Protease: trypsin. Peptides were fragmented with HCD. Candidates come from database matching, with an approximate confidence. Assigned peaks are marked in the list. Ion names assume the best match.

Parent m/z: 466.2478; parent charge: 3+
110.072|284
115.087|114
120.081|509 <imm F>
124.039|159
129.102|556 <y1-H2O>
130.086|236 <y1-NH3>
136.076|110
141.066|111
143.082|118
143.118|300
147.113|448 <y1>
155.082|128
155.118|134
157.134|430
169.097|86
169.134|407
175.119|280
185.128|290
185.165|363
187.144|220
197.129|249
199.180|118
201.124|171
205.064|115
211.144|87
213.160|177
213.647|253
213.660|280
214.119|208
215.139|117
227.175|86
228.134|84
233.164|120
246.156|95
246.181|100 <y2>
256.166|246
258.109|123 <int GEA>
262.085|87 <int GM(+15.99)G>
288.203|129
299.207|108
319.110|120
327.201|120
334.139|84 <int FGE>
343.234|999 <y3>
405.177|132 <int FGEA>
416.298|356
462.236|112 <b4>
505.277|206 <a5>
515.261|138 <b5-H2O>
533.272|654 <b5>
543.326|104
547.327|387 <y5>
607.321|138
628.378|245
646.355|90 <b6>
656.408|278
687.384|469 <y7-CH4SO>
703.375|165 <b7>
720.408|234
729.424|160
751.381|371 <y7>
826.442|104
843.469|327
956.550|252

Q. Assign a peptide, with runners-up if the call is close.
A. KFGEAIGM(+15.99)GFPVK - high, 99%

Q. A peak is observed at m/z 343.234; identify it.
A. The signal at m/z 343.234 corresponds to y3, namely the last 3 residues (PVK), charge 1+.

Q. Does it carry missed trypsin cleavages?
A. Yes, 1: after K1.

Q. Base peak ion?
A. Ion y3 is the peak at m/z 343.234: the last 3 residues (PVK), charge 1+.